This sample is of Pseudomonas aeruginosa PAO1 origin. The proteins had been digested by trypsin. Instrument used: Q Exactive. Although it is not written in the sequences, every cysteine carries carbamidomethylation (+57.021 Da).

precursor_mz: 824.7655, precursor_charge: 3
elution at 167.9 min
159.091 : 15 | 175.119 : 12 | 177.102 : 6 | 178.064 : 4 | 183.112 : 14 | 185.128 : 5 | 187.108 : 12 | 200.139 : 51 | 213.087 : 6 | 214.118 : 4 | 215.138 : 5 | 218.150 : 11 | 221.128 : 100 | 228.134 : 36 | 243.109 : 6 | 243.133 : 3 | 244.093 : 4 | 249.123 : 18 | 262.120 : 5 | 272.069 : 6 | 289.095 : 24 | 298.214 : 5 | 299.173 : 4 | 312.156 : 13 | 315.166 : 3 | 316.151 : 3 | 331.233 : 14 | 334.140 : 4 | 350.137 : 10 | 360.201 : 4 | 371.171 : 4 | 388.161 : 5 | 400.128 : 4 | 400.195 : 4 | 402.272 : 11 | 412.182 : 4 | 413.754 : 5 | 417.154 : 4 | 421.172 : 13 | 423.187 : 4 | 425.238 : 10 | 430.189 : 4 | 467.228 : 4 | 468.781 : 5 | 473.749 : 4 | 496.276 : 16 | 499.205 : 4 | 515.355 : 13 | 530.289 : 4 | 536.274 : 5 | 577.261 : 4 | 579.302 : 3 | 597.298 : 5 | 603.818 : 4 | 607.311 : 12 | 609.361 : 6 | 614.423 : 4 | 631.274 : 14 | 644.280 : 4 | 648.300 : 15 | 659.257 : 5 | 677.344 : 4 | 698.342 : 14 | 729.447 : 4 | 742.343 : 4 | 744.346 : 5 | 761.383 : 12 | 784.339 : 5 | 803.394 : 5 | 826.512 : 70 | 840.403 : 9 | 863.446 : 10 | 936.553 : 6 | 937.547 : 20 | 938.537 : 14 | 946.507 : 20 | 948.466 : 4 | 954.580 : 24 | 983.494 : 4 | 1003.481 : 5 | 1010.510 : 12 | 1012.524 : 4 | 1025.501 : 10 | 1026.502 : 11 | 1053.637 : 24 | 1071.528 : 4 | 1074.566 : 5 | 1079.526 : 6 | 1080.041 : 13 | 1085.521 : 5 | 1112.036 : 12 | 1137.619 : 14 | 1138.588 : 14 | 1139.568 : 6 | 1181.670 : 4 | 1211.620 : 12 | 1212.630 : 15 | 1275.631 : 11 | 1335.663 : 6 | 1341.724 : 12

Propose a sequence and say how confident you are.
NLSDFAINGAQCQVQPDVLALAK (0.90)

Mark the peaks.
218.150 (y2), 331.233 (y3), 402.272 (y4), 515.355 (y5), 614.423 (y6), 729.447 (y7), 826.512 (y8), 413.754 (y8++), 1053.637 (y10), 1181.670 (y11), 1341.724 (y12), 228.134 (b2), 315.166 (b3), 430.189 (b4), 577.261 (b5), 648.300 (b6), 761.383 (b7), 1003.481 (b10), 936.553 (y9-H2O), 937.547 (y9-NH3), 468.781 (y9-H2O++), 412.182 (b4-H2O), 631.274 (b6-NH3), 744.346 (b7-NH3), 200.139 (a2), 243.109 (int(NGA)), 298.214 (int(LAL)), 299.173 (int(AIN)), 312.156 (int(PDV)), 316.151 (int(LSD)), 334.140 (int(DFA)), 350.137 (int(SDF)), 417.154 (int(QCQ)), 421.172 (int(SDFA)), 425.238 (int(PDVL)), 496.276 (int(PDVLA)), 609.361 (int(PDVLAL))

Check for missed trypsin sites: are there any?
No site was missed.

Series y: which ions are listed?
y2, y3, y4, y5, y6, y7, y8, y10, y11 and y12.

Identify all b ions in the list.
b2, b3, b4, b5, b6, b7 and b10.